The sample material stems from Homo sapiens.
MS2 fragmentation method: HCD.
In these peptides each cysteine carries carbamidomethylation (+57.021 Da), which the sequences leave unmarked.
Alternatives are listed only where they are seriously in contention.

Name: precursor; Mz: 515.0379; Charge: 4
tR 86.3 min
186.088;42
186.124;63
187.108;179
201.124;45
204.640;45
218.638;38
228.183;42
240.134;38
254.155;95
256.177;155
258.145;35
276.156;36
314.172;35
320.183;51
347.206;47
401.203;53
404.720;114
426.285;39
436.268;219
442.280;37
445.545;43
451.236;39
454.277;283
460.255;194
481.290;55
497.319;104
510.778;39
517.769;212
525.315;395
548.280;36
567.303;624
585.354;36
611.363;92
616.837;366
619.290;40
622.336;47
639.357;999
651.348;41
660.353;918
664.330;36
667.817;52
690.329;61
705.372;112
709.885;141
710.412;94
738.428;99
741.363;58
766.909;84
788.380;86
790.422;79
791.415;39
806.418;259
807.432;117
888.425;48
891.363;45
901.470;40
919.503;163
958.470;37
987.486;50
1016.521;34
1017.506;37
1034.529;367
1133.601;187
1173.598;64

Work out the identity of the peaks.
276.156 is y(2) +EK, 705.372 is y(5) +CRL, 806.418 is y(6) +T, 919.503 is y(7) +L, 460.255 is y(7)(2+), 1034.529 is y(8) +D, 517.769 is y(8)(2+), 1133.601 is y(9) +V, 567.303 is y(9)(2+), 616.837 is y(10)(2+) +V, 660.353 is y(11)(2+) +S, 709.885 is y(12)(2+) +V, 766.909 is y(13)(2+) +N, 901.470 is y(16)(2+) +PTA, 256.177 is b(2) +RV, 454.277 is b(4) +PT, 525.315 is b(5) +A, 639.357 is b(6) +N, 320.183 is b(6)(2+), 738.428 is b(7) +V, 258.145 is y(2)-H2O, 1016.521 is y(8)-H2O, 1017.506 is y(8)-NH3, 651.348 is y(11)-H2O(2+), 436.268 is b(4)-H2O, 218.638 is b(4)-H2O(2+), 254.155 is b(5)-H2O(2+), 622.336 is b(6)-NH3, 404.720 is b(8)-NH3(2+), 228.183 is a(2), 426.285 is a(4), 497.319 is a(5), 611.363 is a(6), 510.778 is precursor-NH3(4+), 186.088 is internal AN, 187.108 is internal VS, 314.172 is internal VVD, 401.203 is internal SVVD

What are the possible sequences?
1) RVPTANVSVVDLTCRLEK, probability 0.99